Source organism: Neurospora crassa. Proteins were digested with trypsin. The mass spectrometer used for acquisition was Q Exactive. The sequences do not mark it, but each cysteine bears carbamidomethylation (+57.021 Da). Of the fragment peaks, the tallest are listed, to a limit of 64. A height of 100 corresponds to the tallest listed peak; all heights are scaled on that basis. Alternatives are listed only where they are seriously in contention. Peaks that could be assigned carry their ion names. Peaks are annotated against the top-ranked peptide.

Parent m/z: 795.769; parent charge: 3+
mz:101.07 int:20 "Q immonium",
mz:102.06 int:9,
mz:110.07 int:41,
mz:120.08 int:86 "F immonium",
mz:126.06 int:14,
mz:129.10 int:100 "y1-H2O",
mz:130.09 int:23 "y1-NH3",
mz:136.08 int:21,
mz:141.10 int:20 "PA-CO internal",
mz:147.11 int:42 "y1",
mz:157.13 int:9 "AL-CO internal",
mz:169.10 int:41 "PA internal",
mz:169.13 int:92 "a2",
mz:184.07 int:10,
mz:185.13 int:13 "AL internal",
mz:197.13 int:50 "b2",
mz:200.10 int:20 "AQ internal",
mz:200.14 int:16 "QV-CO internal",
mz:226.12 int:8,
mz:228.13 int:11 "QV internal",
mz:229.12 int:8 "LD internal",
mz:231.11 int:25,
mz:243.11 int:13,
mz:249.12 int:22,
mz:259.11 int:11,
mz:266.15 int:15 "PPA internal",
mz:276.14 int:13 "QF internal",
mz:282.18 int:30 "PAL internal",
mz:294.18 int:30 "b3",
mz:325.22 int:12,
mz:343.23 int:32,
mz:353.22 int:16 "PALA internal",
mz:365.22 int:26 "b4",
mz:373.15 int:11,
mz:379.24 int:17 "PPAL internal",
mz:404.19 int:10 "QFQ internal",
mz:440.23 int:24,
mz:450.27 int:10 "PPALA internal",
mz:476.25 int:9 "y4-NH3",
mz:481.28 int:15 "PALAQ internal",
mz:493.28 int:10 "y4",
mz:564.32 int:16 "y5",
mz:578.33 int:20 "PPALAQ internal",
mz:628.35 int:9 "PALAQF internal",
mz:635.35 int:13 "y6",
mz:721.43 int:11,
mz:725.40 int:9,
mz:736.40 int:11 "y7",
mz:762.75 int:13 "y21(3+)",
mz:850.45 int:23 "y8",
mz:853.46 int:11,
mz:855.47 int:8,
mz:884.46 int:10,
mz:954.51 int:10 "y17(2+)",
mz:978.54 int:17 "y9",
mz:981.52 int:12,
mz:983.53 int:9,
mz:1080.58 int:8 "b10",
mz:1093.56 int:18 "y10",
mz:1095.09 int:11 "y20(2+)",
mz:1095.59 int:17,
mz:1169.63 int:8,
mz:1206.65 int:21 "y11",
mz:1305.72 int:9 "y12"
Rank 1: VPPALAQFQQVLDKNTAAQAFK
Chance of being right: 99%
PTMs: none; Chemical formula: C109H173N29O31; Intensity explained: 73%; Bonds covered: 15 of 21; Source protein: 60S ribosomal protein L8 (NCU04779, Q7S630); Position in protein: 23-44; Stretches of unproven order: A6-Q10, Q19-F21